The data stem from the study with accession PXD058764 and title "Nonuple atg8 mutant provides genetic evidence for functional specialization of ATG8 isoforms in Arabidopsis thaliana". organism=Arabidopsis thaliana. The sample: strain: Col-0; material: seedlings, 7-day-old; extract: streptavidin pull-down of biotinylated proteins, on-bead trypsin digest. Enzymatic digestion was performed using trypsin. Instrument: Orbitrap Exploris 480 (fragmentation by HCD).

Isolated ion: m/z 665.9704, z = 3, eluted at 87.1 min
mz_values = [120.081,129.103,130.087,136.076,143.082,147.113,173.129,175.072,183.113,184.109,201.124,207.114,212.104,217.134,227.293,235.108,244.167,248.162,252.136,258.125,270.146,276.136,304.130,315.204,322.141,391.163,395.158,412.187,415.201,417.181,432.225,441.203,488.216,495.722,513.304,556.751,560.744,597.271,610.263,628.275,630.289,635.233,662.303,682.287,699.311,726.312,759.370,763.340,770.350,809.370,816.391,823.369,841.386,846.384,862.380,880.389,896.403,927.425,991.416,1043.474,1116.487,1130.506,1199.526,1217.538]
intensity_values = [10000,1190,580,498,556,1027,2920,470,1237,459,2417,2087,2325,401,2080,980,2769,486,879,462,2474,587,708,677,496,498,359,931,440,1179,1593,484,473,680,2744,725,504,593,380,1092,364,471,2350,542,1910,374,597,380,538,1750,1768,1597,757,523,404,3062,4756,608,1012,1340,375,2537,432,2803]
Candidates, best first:
1) AAPNPFGDAFQGPEM[+15.9949]W[+15.9949]TK (prob. 0.90)
PTMs: oxidation on M15 and oxidation on W16; Formula: C90H126N22O28S; Calculated monoisotopic mass: 1994.8833 Da; Mass error: +3.1 ppm; Intensity explained: 37%; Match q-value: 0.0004; Residues the ladder does not order: P3-D8, F10-Q11, M15-W16
Annotation:
mz,ion
120.08,imm. F
129.10,y1-H2O
130.09,y1-NH3
143.08,b2
147.11,y1
248.16,y2
391.16,int(FGDA)
412.19,y6++
417.18,int(PFGD)
432.23,y3-H2O
488.22,int(PFGDA)
495.72,y8-H2O++
597.27,y4
628.28,int(PNPFGD)
726.31,y5
759.37,y6-CH4SO
770.35,b8
816.39,y7-CH4SO
823.37,y6
841.39,b9
862.38,y7-H2O
880.39,y7
991.42,y8-NH3